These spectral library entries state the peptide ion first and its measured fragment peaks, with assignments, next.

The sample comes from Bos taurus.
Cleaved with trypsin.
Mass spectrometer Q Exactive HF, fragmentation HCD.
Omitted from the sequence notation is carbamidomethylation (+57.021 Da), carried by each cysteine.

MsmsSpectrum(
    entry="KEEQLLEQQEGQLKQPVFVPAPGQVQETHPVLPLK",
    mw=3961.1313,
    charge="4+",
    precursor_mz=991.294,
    peak_list=[(110.177, 19), (120.081, 21, "immonium F"), (129.103, 33, "y1-H2O"), (147.113, 34, "y1"), (169.134, 18, "int(PV-CO)"), (197.129, 21, "int(PV)"), (272.161, 24), (283.141, 35, "int(PGQ)"), (344.198, 41, "int(PVF)"), (357.251, 76, "y3"), (443.268, 21, "int(PVFV)"), (476.738, 16), (554.306, 16), (628.326, 21, "b5"), (666.455, 51, "y6"), (702.823, 16), (714.199, 20), (716.194, 16), (741.412, 30, "b6"), (771.935, 100, "y14++"), (843.241, 20), (844.230, 20), (845.233, 22), (855.983, 63, "y16++"), (870.461, 32, "b7"), (877.416, 23), (896.963, 18, "b15-NH3++"), (905.475, 77, "b15++"), (952.462, 27), (973.439, 22), (981.889, 31), (982.985, 20), (998.527, 18, "b8"), (1003.548, 17, "b17++"), (1004.039, 24), (1004.526, 16), (1033.605, 21, "y9"), (1077.090, 46, "y20++"), (1078.071, 29), (1097.506, 23), (1098.484, 88), (1113.579, 26), (1126.597, 58, "b19++"), (1131.545, 25), (1136.545, 29), (1137.545, 51), (1138.545, 53), (1161.654, 40, "y10"), (1186.619, 19), (1210.643, 26, "b21++"), (1244.622, 24), (1255.621, 19, "b10"), (1260.725, 28, "y11"), (1266.593, 17), (1267.599, 22), (1298.606, 34), (1354.717, 24), (1397.670, 38), (1440.704, 20, "b12"), (1542.867, 49, "y14"), (1553.781, 28, "b13"), (1710.962, 70, "y16"), (1711.940, 61), (1712.914, 22)]
)
Confidence in the match: 0.99

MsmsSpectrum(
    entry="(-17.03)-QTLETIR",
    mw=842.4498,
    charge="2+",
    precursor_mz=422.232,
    peak_list=[(110.071, 31), (112.087, 11, "immonium R-NH3"), (120.081, 29), (129.103, 43), (130.087, 21), (136.076, 22), (141.102, 11), (147.113, 48), (155.081, 11), (158.093, 20, "y1-NH3"), (159.092, 20), (173.128, 10), (175.119, 99, "y1"), (183.149, 29), (185.092, 52, "a2"), (197.128, 23), (197.167, 9), (201.123, 61), (203.102, 26), (213.087, 29, "b2"), (215.141, 11), (231.099, 14), (232.140, 18), (237.122, 22), (251.168, 29), (260.198, 11), (271.178, 17, "y2-NH3"), (282.145, 12), (288.203, 58, "y2"), (298.177, 14, "a3"), (301.168, 24), (308.160, 29, "b3-H2O"), (308.682, 25), (326.172, 32, "b3"), (327.153, 26), (335.664, 30), (336.158, 67), (344.671, 44), (355.269, 11), (365.221, 11), (391.194, 37), (391.707, 27), (395.204, 29), (404.228, 20), (405.218, 16), (417.245, 21), (454.230, 11), (504.279, 28), (510.232, 32), (518.293, 100, "y4"), (544.307, 12), (547.304, 10), (599.331, 12), (601.330, 40), (613.364, 23, "y5-H2O"), (615.307, 33), (631.377, 35, "y5"), (639.272, 11), (658.346, 27), (659.357, 16), (729.387, 12), (731.373, 17), (742.408, 80), (760.421, 14)]
)
Confidence in the match: 0.85